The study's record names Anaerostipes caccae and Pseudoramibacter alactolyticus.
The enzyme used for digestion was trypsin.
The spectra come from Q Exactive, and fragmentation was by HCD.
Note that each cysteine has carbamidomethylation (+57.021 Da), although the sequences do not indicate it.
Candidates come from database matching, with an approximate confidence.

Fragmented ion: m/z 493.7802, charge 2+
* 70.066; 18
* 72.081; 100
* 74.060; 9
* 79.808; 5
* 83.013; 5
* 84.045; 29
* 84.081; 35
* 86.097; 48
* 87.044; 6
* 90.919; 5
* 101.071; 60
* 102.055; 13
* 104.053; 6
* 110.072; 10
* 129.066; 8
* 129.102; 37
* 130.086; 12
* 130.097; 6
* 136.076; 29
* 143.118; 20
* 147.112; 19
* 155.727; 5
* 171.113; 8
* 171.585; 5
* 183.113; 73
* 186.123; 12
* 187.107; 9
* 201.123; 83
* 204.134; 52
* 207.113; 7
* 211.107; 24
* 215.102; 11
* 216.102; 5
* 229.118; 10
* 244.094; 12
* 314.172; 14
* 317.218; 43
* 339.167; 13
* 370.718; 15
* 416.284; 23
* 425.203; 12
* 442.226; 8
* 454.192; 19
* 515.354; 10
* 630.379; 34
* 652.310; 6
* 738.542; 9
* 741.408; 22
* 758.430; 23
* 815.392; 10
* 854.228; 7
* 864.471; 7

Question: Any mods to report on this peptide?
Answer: No, there is none to report.

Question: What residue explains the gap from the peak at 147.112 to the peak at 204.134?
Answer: The spacing comes out at 57.022. That corresponds to glycine (G), residue mass 57.021.

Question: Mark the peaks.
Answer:
| m/z | ion |
|---|---|
| 72.081 | immonium V |
| 84.045 | immonium E-H2O |
| 84.081 | immonium K-NH3 |
| 86.097 | immonium L/I |
| 101.071 | immonium Q |
| 102.055 | a_1 |
| 129.102 | y_1-H2O |
| 130.086 | y_1-NH3 |
| 143.118 | LG-CO internal |
| 147.112 | y_1 |
| 171.113 | LG internal |
| 186.123 | y_2-H2O |
| 187.107 | y_2-NH3 |
| 201.123 | a_2 |
| 204.134 | y_2 |
| 211.107 | b_2-H2O |
| 215.102 | DV internal |
| 229.118 | b_2 |
| 244.094 | QD internal |
| 314.172 | DVV internal |
| 317.218 | y_3 |
| 339.167 | b_3-H2O |
| 370.718 | y_7-H2O++ |
| 416.284 | y_4 |
| 442.226 | VQDV internal |
| 454.192 | b_4-H2O |
| 515.354 | y_5 |
| 630.379 | y_6 |
| 741.408 | y_7-NH3 |

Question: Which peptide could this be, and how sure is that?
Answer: EVQDVVLGK (confidence 0.99)

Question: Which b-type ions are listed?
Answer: b2.

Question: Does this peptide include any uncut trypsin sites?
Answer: None present.

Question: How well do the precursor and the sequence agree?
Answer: Error +1.5 ppm vs. calculated m/z 493.7795.

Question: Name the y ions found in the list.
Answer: y1, y2, y3, y4, y5 and y6.